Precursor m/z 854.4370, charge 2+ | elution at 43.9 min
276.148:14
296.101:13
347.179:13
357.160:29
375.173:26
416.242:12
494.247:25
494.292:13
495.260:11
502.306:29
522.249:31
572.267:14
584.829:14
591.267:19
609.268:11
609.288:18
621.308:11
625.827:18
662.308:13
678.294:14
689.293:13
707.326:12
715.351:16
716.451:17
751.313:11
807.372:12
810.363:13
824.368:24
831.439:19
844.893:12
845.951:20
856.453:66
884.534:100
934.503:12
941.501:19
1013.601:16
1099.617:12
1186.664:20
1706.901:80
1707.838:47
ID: C[+57.0215]TLFSSQPATLAANVK (highly likely, 90%)
Molecular formula: C74H122N20O24S; Monoisotopic mass: 1706.8662 Da; Intensity explained: 44%; Backbone bonds with an ion: 5 of 15; Neutral mass: 1706.859 Da; Order not shown by the fragments: C1-L3, S6-Q7, P8-L11, A12-K16
Fragment annotation: 502.306 y5 | 884.534 y9 | 1099.617 y11 | 1186.664 y12 | 375.173 b3 | 522.249 b4 | 609.268 b5 | 824.368 b7 | 584.829 y12-H2O(2+) | 357.160 b3-H2O | 591.267 b5-H2O | 678.294 b6-H2O | 347.179 a3 | 494.247 a4 | 845.951 parent-NH3(2+)

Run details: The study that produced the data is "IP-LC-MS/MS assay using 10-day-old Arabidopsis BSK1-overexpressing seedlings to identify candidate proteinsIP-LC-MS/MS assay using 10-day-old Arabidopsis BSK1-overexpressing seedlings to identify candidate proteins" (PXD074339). Organism(s): Arabidopsis thaliana. Conditions of this sample: material: seedlings; time: 10 days; extract: anti-GFP immunoprecipitation. Protease for the digest: trypsin. The instrument in this experiment was timsTOF Pro; ions were fragmented by CID.